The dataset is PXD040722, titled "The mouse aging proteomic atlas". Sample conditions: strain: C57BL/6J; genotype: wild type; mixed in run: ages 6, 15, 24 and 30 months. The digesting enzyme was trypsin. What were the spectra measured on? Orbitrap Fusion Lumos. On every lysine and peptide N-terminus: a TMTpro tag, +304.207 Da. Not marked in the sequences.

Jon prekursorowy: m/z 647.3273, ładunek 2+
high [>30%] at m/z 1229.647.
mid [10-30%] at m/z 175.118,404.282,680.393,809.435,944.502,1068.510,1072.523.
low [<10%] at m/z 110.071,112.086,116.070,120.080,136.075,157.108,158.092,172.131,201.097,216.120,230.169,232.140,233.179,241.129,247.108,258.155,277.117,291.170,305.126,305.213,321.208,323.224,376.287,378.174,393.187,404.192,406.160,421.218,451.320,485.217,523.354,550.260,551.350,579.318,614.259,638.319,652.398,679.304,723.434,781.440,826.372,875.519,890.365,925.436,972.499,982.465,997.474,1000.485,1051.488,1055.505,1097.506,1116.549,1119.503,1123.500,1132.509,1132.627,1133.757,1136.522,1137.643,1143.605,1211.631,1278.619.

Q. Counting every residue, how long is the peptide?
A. It contains 7 residues.

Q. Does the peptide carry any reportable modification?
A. Yes, the following: oxidation on M6.

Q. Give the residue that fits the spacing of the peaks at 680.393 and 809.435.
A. The observed gap, 129.042, agrees with the residue mass of glutamate (E), 129.043.

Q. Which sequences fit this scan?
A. VFEEYM[Oxidation]R, 0.99

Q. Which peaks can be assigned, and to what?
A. 112.086 imm(R-NH3), 120.080 imm(F), 136.075 imm(Y), 157.108 y1-H2O, 158.092 y1-NH3, 175.118 y1, 258.155 y2-CH4SO, 305.126 y2-NH3, 305.213 cleaved tag, 376.287 a1, 404.282 b1, 406.160 int. FEE, 421.218 y3-CH4SO, 485.217 y3, 523.354 a2, 550.260 y4-CH4SO, 551.350 b2, 614.259 y4, 638.319 prec-H2O(2+), 652.398 a3, 679.304 y5-CH4SO, 680.393 b3, 781.440 a4, 809.435 b4, 826.372 y6-CH4SO, 890.365 y6, 944.502 a5, 972.499 b5

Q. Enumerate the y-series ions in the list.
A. y1, y3, y4 and y6.

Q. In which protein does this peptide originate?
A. Thioredoxin reductase-like selenoprotein T (Selenot, P62342), residues 54 to 60.

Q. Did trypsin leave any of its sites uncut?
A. None were missed.